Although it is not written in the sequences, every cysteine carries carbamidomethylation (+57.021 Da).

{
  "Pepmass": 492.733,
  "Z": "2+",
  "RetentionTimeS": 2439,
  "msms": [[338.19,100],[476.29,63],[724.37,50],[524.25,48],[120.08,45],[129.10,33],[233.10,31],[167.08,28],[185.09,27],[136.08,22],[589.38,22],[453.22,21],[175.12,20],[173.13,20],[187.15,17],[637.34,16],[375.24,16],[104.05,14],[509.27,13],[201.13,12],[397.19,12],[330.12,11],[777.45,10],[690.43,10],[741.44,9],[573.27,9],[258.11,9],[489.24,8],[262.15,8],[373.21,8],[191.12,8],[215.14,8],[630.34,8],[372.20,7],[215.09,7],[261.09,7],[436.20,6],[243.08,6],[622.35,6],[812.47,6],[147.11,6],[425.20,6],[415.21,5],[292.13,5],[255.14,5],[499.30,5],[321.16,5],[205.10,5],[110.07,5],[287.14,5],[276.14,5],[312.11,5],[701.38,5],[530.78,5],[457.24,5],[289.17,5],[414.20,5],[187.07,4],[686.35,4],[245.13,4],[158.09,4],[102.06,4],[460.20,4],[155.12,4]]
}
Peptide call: EMSLADYR
How sure: almost certain
Other possibilities: nothing close
Mods: none; Chemical formula: C41H65N11O15S; Share of listed intensity explained: 44%; Bonds covered: 6 of 7; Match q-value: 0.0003; Protein: Isoleucine--tRNA ligase (ileS, A0AAW9KAK8); Protein positions: 114-121; Organism: Carnobacterium maltaromaticum; Residues the ladder does not order: E1-M2
Peak annotations: y1 (175.12), y2 (338.19), y3 (453.22), y4 (524.25), y5 (637.34), y6 (724.37), b2 (261.09), y1-NH3 (158.09), y2-NH3 (321.16), b2-H2O (243.08), b3-H2O (330.12), a1 (102.06), a2 (233.10), internal SL-CO (173.13), internal AD (187.07), internal SL (201.13), imm. M (104.05), imm. Y (136.08)
Looks chimeric with: IKDAAMASTITLSR [z=3] - y2 (262.15), y3 (375.24), y4 (476.29), y5 (589.38), b6 (630.34), y6 (690.43), b7 (701.38), y7 (777.45)

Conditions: Conditions of this sample: material: bacterial cells; medium: meat simulation medium; time: exponential growth phase. Digestion of the proteins employed trypsin. MS/MS on Q Exactive HF-X, fragmentation by HCD.